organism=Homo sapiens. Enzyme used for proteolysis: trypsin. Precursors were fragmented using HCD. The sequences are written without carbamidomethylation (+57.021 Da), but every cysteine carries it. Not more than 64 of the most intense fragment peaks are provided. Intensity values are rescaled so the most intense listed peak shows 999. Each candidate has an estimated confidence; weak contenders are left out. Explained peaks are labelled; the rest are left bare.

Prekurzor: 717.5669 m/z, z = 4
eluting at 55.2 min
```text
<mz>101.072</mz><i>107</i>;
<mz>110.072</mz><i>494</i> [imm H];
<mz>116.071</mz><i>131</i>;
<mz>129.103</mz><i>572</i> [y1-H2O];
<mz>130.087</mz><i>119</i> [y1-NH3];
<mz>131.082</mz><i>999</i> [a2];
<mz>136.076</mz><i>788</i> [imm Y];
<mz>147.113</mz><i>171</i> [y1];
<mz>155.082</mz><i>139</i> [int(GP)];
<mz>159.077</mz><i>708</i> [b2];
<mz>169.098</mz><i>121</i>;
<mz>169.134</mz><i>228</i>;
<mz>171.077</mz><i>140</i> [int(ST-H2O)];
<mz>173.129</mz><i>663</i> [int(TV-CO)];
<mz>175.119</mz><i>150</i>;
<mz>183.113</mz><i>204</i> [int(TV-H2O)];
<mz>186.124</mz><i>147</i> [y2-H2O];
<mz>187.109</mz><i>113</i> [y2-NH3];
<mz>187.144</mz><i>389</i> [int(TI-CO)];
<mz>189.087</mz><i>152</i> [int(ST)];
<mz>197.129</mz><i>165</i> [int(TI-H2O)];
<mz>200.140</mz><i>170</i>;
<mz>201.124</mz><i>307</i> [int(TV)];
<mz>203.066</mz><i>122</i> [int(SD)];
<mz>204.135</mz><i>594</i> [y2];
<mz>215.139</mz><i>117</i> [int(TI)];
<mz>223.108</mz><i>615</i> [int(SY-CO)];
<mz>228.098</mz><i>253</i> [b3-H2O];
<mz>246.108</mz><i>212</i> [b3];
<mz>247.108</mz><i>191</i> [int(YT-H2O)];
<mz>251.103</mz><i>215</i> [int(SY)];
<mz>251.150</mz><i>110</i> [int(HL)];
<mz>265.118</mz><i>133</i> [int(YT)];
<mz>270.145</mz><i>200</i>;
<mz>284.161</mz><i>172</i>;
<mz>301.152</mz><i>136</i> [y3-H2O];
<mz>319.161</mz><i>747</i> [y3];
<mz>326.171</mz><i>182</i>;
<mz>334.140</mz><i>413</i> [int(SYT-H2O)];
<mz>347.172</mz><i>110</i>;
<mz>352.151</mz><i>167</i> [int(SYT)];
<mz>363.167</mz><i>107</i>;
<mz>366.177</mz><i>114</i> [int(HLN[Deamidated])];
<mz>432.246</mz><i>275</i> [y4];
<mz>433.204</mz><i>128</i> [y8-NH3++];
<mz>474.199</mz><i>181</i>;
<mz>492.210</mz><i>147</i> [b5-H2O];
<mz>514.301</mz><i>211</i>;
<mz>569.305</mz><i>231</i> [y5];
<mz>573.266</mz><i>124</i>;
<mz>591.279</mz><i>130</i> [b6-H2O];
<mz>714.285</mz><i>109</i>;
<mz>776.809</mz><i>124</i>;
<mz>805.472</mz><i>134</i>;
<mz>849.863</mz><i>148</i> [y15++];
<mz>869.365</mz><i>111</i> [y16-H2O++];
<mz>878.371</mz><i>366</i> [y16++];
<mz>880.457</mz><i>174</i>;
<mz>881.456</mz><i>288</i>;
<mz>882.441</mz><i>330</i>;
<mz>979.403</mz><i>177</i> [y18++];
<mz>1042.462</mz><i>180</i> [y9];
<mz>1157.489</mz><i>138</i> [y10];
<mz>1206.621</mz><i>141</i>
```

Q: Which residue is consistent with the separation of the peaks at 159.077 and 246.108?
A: A difference of 87.031 is observed; it matches serine (S), residue mass 87.032.

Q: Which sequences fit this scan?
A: SASYTVSTISDGPGYSHDCPSEHLN[Deamidated]GK (prob. 99%)